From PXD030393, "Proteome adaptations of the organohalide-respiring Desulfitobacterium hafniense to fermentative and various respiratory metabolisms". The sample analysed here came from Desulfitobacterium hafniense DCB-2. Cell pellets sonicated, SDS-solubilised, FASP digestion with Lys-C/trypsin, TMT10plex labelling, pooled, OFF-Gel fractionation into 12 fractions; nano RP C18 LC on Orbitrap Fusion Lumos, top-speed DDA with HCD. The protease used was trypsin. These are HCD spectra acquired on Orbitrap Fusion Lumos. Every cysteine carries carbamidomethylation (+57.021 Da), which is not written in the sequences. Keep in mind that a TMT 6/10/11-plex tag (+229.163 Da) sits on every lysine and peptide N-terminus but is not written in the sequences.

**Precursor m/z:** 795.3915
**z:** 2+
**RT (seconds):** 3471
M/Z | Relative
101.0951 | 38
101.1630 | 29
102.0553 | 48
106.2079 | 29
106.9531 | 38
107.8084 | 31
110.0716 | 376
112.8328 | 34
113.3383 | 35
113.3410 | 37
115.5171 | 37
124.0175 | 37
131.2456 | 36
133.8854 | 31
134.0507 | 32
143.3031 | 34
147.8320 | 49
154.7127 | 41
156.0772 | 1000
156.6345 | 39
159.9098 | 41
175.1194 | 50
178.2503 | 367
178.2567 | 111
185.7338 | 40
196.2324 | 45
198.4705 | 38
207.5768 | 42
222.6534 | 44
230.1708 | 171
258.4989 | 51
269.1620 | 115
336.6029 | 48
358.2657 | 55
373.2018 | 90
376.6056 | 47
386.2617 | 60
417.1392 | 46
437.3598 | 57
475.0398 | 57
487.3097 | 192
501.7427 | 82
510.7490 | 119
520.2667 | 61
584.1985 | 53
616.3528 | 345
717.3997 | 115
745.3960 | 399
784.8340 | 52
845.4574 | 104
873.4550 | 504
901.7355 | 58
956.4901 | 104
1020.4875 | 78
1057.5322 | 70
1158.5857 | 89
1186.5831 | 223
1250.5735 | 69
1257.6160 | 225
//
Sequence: GVTEEQM[Oxidation]TEAIH (99%)
Modified residues: oxidation on M7
Molecular formula: C63[13C]4H109N16[15N]O25S
Monoisotopic mass: 1588.7606 Da
Error: +4.9 ppm
Intensity explained: 64%
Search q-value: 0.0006
Protein: Alkylhydroperoxidase like protein, AhpD family (Dhaf_3862, B8FS90)
Position in protein: 73-84
Matched peaks:
- 102.0553: Imm-E
- 110.0716: Imm-H
- 156.0772: y1
- 230.1708: intact tag
- 269.1620: y2
- 358.2657: a2
- 386.2617: b2
- 487.3097: b3
- 616.3528: b4
- 717.3997: a5
- 745.3960: b5
- 845.4574: a6
- 873.4550: b6
- 956.4901: b7-CH4SO
- 1020.4875: b7
- 1186.5831: b9-CH4SO
- 1250.5735: b9
- 1257.6160: b10-CH4SO